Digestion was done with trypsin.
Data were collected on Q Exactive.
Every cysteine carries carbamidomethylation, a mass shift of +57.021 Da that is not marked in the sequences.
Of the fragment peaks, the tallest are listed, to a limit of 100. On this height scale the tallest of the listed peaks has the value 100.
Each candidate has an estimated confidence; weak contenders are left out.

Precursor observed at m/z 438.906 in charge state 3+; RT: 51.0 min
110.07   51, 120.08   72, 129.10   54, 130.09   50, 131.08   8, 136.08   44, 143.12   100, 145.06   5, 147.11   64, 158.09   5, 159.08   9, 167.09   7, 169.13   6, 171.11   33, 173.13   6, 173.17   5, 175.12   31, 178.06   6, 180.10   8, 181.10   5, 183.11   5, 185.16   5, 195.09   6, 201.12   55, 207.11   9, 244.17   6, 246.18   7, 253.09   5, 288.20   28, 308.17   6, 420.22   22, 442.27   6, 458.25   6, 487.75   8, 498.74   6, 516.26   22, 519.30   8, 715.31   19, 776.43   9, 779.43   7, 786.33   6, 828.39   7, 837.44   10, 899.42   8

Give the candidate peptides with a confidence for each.
AVLGHDEYLAVK, probability 99%

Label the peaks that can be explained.
147.11 → y1
246.18 → y2
837.44 → y7
487.75 → y8++
516.26 → y9++
171.11 → b2
129.10 → y1-H2O
130.09 → y1-NH3
143.12 → a2
167.09 → int. GH-CO
195.09 → int. GH
253.09 → int. HD
308.17 → int. LGH
110.07 → imm. H
136.08 → imm. Y

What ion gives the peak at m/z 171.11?
mz=171.11; ion=b2; description=the first 2 residues (AV), charge 1+

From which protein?
Uncharacterized protein (A0A3Q7I9C7), residues 62 to 73.

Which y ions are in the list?
y1, y2, y7, y8 and y9.

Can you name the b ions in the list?
b2.